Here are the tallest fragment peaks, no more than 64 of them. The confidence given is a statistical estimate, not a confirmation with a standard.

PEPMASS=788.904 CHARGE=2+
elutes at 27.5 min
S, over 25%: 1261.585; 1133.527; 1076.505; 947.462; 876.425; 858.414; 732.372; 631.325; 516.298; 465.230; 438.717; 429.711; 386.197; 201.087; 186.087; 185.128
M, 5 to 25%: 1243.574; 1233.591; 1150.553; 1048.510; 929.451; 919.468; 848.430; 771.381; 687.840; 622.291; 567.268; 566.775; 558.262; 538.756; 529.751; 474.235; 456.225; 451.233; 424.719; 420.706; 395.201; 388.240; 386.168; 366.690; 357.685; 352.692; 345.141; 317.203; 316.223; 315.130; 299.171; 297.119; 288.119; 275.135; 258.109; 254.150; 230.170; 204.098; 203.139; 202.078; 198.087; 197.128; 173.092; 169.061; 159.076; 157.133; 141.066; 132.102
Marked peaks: 132.10 [y1], 203.14 [y2], 316.22 [y3], 317.20 [b1], 388.24 [b2], 516.30 [b3], 631.33 [b4], 732.37 [b5], 876.43 [b7], 947.46 [b8], 1076.51 [b9], 1133.53 [b10], 1261.59 [b11], 185.13 [y2-H2O], 771.38 [b6-H2O], 858.41 [b7-H2O], 929.45 [b8-H2O], 1243.57 [b11-H2O], 848.43 [a7], 919.47 [a8], 1048.51 [a9], 1233.59 [a11], 141.07 [TG-H2O internal], 159.08 [TG internal], 173.09 [AE-CO internal], 186.09 [GQ internal], 201.09 [AE internal], 258.11 [AEG internal], 288.12 [SAE internal], 299.17 [GQI internal], 315.13 [AQD internal], 345.14 [QDT internal], 386.17 [AEGQ internal], 230.17 [tag ion]
Sequences that fit:
- [TMT6plex]-SAQDTGSAEGQIAL 0.99
Theoretical neutral mass: 1575.7943 Da | Matched intensity: 64% | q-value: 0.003 | Measured neutral mass: 1575.793 Da | Termini: one end was not made by the enzyme | Stretches of unproven order: G6-S7

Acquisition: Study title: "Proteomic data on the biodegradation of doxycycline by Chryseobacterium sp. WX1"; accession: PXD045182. Source species: Chryseobacterium sp. P567. Protease used: trypsin. Spectra were recorded on Orbitrap Exploris 480 using HCD fragmentation.